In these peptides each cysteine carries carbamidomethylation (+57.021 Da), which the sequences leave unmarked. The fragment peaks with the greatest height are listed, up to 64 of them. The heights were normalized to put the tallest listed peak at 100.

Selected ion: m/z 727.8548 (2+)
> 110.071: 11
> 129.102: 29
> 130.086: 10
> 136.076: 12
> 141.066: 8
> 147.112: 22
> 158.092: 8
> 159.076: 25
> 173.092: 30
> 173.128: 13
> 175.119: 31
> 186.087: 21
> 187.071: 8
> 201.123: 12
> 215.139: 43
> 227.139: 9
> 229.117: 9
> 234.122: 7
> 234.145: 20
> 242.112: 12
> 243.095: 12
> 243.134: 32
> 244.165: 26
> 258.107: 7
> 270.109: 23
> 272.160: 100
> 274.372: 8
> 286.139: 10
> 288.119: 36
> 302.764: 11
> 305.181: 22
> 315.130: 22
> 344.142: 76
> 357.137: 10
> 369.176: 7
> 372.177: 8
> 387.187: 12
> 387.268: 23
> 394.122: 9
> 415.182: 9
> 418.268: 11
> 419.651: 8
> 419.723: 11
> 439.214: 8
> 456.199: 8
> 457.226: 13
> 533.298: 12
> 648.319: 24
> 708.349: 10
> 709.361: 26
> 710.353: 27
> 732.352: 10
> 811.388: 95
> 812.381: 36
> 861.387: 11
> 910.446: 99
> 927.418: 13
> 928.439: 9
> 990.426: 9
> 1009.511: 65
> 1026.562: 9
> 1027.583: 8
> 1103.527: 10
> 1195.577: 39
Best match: ASTGEVVYDDLASK, confident
Modified residues: none
Calculated monoisotopic mass: 1453.6937 Da
Precursor error: +1.0 ppm
Bond coverage: 11 of 13
Neutral mass: 1453.695 Da
Order not fixed by the main ion series: A1-S2, G4-E5
Explained peaks:
> 110.071: 11 unassigned
> 129.102: 29 y(1)-H2O
> 130.086: 10 y(1)-NH3
> 136.076: 12 immonium Y
> 141.066: 8 b(2)-H2O
> 147.112: 22 y(1)
> 158.092: 8 unassigned
> 159.076: 25 b(2)
> 173.092: 30 unassigned
> 173.128: 13 unassigned
> 175.119: 31 unassigned
> 186.087: 21 unassigned
> 187.071: 8 unassigned
> 201.123: 12 unassigned
> 215.139: 43 unassigned
> 227.139: 9 unassigned
> 229.117: 9 unassigned
> 234.122: 7 unassigned
> 234.145: 20 y(2)
> 242.112: 12 b(3)-H2O
> 243.095: 12 unassigned
> 243.134: 32 unassigned
> 244.165: 26 unassigned
> 258.107: 7 unassigned
> 270.109: 23 internal TGE-H2O
> 272.160: 100 internal LAS
> 274.372: 8 unassigned
> 286.139: 10 internal GEV
> 288.119: 36 internal TGE
> 302.764: 11 unassigned
> 305.181: 22 y(3)
> 315.130: 22 unassigned
> 344.142: 76 unassigned
> 357.137: 10 unassigned
> 369.176: 7 unassigned
> 372.177: 8 unassigned
> 387.187: 12 internal TGEV
> 387.268: 23 unassigned
> 394.122: 9 internal YDD
> 415.182: 9 internal DDLA
> 418.268: 11 y(4)
> 419.651: 8 unassigned
> 419.723: 11 unassigned
> 439.214: 8 unassigned
> 456.199: 8 unassigned
> 457.226: 13 unassigned
> 533.298: 12 y(5)
> 648.319: 24 y(6)
> 708.349: 10 unassigned
> 709.361: 26 unassigned
> 710.353: 27 unassigned
> 732.352: 10 unassigned
> 811.388: 95 y(7)
> 812.381: 36 unassigned
> 861.387: 11 unassigned
> 910.446: 99 y(8)
> 927.418: 13 unassigned
> 928.439: 9 unassigned
> 990.426: 9 unassigned
> 1009.511: 65 y(9)
> 1026.562: 9 unassigned
> 1027.583: 8 unassigned
> 1103.527: 10 unassigned
> 1195.577: 39 y(11)

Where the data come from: Sample from Drosophila melanogaster. Recorded for this sample: material: flight muscle. Enzyme: trypsin. Spectra were acquired by HCD fragmentation; the instrument was Q Exactive HF.